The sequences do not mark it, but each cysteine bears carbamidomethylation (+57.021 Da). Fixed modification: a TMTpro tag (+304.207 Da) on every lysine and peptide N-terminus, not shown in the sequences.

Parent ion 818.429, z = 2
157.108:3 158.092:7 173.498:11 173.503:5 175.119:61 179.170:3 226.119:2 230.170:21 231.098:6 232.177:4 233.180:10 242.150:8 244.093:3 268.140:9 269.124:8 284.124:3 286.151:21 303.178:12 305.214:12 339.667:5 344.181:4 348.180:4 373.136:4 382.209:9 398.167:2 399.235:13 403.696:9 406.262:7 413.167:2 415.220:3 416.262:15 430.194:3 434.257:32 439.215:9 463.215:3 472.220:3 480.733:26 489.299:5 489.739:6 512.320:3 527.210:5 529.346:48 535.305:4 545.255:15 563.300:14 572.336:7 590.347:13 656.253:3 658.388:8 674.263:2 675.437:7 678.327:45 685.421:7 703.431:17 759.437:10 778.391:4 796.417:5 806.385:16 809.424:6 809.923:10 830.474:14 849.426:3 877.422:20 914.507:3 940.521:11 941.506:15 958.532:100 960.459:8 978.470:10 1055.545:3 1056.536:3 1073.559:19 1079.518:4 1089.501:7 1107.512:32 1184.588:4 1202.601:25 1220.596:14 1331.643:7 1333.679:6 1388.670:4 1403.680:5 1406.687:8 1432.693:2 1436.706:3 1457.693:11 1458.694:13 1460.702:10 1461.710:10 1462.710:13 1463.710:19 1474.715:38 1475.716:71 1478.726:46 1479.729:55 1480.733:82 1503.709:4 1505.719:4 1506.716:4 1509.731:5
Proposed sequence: EEDQATEILQR - very high
PTMs: only the fixed ones
Monoisotopic mass: 1634.8436 Da
Intensity explained: 51%
Bond coverage: 10 of 10
Precursor neutral mass: 1634.843 Da
Fragment annotation: 157.11 y1-H2O, 158.09 y1-NH3, 175.12 y1, 231.10 int TE, 242.15 int LQ, 244.09 int DQ, 286.15 y2-NH3, 303.18 y2, 305.21 tag ion, 344.18 int TEI, 373.14 int EDQ, 399.24 y3-NH3, 406.26 a1, 415.22 int ATEI, 416.26 y3, 430.19 int QATE, 434.26 b1, 512.32 y4-NH3, 529.35 y4, 535.31 a2, 563.30 b2, 658.39 y5, 678.33 b3, 759.44 y6, 778.39 a4, 806.39 b4, 809.42 precursor-H2O^2, 809.92 precursor-NH3^2, 830.47 y7, 849.43 a5, 877.42 b5, 940.52 y8-H2O, 941.51 y8-NH3, 958.53 y8, 960.46 b6-H2O, 978.47 b6, 1055.55 y9-H2O, 1056.54 y9-NH3, 1073.56 y9, 1079.52 a7, 1089.50 b7-H2O, 1107.51 b7, 1184.59 y10-H2O, 1202.60 y10, 1220.60 b8, 1333.68 b9

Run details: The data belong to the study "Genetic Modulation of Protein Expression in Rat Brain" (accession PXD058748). The sample is from Rattus norvegicus. The sample: material: whole brain. Protease for the digest: trypsin. Instrument = Orbitrap Fusion; fragmentation = HCD.